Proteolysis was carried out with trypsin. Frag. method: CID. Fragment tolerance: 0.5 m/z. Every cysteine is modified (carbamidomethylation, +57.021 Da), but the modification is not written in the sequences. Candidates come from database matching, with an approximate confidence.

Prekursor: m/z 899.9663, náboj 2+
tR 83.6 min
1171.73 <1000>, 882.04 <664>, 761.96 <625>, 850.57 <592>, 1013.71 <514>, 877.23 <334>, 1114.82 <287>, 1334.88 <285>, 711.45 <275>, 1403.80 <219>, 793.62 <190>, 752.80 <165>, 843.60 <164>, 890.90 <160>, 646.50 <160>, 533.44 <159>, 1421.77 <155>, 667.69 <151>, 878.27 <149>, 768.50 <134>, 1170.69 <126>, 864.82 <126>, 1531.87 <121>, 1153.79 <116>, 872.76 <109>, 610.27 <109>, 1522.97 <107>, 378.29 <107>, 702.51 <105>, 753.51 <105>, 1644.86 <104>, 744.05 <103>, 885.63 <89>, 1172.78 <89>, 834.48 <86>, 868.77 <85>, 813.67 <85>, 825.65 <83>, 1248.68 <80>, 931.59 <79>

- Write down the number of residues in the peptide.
  15 amino acid residues.

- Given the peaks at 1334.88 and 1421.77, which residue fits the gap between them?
  The difference is 86.89, which corresponds to serine (S), residue mass 87.03.

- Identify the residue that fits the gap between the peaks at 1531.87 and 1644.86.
  Between the peaks lies a gap of 112.99, matching leucine or isoleucine (L/I), for which the residue mass is 113.08.

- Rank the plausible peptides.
  LYTSYGTYGFLHQIK[+8.0142] - near certain, 99%

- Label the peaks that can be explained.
  y4 = 533.44; y5 = 646.50; y6 = 793.62; y7 = 850.57; y8 = 1013.71; y9 = 1114.82; y10 = 1171.73; y11 = 1334.88; y12 = 1421.77; y12^2 = 711.45; y13 = 1522.97; y13^2 = 761.96; y14^2 = 843.60; b3 = 378.29; b12 = 1403.80; b13 = 1531.87; b14 = 1644.86; b5-H2O = 610.27; b7-H2O = 768.50; b8-H2O = 931.59; b11-H2O = 1248.68; b12^2 or y12-H2O^2 = 702.51; y10-H2O or b10 = 1153.79; precursor-H2O^2 = 890.90; y10 13C = 1172.78